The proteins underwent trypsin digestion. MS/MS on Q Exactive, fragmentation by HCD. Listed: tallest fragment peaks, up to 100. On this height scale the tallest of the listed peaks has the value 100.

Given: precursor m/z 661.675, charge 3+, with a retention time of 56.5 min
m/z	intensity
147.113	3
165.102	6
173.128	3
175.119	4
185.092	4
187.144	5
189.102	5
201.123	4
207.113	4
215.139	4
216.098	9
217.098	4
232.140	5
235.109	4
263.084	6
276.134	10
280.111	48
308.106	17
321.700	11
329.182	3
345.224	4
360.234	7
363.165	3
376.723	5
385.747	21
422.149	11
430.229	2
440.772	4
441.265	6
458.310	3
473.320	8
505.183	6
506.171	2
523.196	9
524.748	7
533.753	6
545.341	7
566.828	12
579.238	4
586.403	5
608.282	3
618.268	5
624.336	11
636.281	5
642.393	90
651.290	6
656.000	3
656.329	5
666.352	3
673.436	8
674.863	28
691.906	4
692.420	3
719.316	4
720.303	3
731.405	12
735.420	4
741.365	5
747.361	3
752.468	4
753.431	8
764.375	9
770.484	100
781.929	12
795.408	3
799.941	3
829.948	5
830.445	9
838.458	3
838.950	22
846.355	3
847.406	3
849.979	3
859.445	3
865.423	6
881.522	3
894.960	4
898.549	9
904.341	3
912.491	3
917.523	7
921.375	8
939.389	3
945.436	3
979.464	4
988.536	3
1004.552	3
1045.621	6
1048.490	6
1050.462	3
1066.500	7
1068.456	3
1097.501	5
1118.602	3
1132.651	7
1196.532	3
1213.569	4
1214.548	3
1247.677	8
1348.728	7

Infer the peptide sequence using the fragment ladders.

Precursor record: m/z 661.675 | charge 3+ | neutral mass 1982.003 Da.

y ladder as read from the C-terminus, with water plus a proton (19.018) as the base:
y1 147.113: +128.095 = K
y3 360.234: +213.121 = a gap (could be G + R, or N + V, in either order)
y4 473.320: +113.086 = L/I
y5 586.403: +113.083 = L/I
y6 673.436: +87.033 = S
y7 770.484: +97.048 = P
y8 898.549: +128.065 = Q
y9 1045.621: +147.072 = F
y10 1132.651: +87.030 = S
Between the last y ion and the whole peptide (MH+): 850.36 = residues not identified by this step

b-ion ladder, read starting at the N-terminus, from a single proton (1.007):
b2 308.106: +307.099 = a gap (could be C(+57.02) + F, in either order)
b3 422.149: +114.043 = N
b4 523.196: +101.047 = T
b5 636.281: +113.085 = L/I

Joining the ladders at b 636.281 and y 1132.651: 215.09 = a gap (could be N + T, or Q + S, in either order)

From these steps alone: [307.099 Da]NTL[215.09 Da]SFQPSLL[213.121 Da]K. L is written for L/I.

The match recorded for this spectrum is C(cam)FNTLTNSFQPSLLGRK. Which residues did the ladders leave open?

307.099 Da is C(cam)F, whose residues add up to 307.099.
215.09 Da is TN, whose residues add up to 215.091.
213.121 Da is GR, whose residues add up to 213.123.
The whole peptide comes to 1982.004 Da, against 1982.003 measured.

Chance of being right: 99%
Fragment ions:
  770.484 y7
  280.111 a2
  385.747 y7^2
  308.106 b2
  566.828 y10^2
  422.149 b3
  276.134 FQ internal
  523.196 b4
  216.098 NT internal
  898.549 y8
  830.445 y15-NH3^2 isotope
  921.375 b8-NH3
  473.320 y4
  673.436 y6
  360.234 y3
  1132.651 y10
  505.183 b4-H2O
  441.265 y8-NH3^2
  1045.621 y9
  656.329 prec-NH3^3 isotope
  636.281 b5
  618.268 b5-H2O
  829.948 y15-NH3^2
  586.403 y5
  187.144 TL-CO internal
  217.098 SF-H2O internal
  207.113 SF-CO internal
  440.772 y8-H2O^2
  201.123 SL internal
  215.139 TL internal
  719.316 b6-H2O
  185.092 PS internal
  235.109 SF internal
  838.458 y15^2
  363.165 FNT internal
  147.113 y1
  720.303 b6-NH3
  656.000 prec-NH3^3
  881.522 y8-NH3
  608.282 a5
  173.128 SL-CO internal
  329.182 NTL internal
  506.171 b4-NH3
  430.229 NTLT internal